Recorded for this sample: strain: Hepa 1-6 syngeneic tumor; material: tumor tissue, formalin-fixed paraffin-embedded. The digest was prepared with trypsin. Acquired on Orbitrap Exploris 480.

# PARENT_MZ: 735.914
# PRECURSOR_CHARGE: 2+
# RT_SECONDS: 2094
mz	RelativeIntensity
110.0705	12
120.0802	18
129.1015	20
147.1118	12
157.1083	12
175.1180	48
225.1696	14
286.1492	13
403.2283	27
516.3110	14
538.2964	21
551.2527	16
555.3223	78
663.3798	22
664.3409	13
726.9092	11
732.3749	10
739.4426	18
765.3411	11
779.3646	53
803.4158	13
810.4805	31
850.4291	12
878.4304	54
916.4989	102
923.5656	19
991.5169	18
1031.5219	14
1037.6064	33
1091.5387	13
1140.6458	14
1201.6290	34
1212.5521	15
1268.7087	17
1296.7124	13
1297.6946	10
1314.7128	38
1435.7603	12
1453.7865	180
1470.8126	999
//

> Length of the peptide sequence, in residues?
Peptide length = 13 residues.

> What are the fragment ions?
{"175.1180": "y_1 +R", "732.3749": "y_6", "803.4158": "y_7 +A", "916.4989": "y_8 +L", "1031.5219": "y_9 +D", "1201.6290": "y_11 +GL", "1314.7128": "y_12 +I", "555.3223": "b_5", "739.4426": "b_7 +LA", "810.4805": "b_8 +A", "923.5656": "b_9 +L", "1037.6064": "b_10 +N", "1296.7124": "b_12 +MQ", "157.1083": "y_1-18", "286.1492": "y_2-17", "1297.6946": "y_12-17", "538.2964": "b_5-17", "1268.7087": "a_12", "726.9092": "p-18^2+", "1470.8126": "p"}

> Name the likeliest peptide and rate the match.
RIGLDLAALNMQR
Posterior probability: 99%

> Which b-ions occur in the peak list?
b5, b7, b8, b9, b10 and b12.

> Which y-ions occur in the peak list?
y1, y6, y7, y8, y9, y11 and y12.

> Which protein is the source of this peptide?
Eosinophil peroxidase (Epx, P49290), residues 551 to 563.

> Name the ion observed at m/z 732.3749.
Peak m/z 732.3749 -> y_6: the last 6 residues (ALNMQR), charge 1+.